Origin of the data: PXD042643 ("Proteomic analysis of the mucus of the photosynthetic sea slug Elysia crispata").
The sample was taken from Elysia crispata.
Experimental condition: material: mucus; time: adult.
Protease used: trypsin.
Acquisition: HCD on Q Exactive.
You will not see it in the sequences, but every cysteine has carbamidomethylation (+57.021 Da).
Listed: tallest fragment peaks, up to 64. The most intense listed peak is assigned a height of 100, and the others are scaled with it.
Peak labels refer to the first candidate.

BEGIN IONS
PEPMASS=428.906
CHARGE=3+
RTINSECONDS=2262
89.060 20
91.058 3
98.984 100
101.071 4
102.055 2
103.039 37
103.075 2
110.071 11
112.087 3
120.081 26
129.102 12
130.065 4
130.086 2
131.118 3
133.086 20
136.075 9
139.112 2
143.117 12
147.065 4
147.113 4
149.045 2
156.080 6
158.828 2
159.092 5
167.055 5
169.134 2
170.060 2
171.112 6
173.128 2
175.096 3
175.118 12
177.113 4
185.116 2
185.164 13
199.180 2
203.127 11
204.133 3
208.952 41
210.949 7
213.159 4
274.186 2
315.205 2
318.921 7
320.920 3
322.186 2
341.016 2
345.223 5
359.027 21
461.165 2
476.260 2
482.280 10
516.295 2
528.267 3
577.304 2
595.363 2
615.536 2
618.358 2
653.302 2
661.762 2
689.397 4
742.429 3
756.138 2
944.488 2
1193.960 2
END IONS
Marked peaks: 101.071: imm Q | 110.071: imm H | 112.087: imm R-NH3 | 120.081: imm F | 175.118: y1 | 185.164: a2 | 213.159: b2 | 274.186: y2 | 345.223: y3 | 482.280: y4 | 528.267: y9-NH3++ | 595.363: y5 | 742.429: y6 | 944.488: y8
Interpretation: VLQSDFLHAVR
Posterior probability: 0.99
Not ruled out: none
Formula: C58H93N17O16
Theoretical neutral mass: 1283.6986 Da
Bond coverage: 8 of 10
Organism: Elysia crispata
Precursor neutral mass: 1283.696 Da
Residues whose order the peaks leave open: V1-L2, S4-D5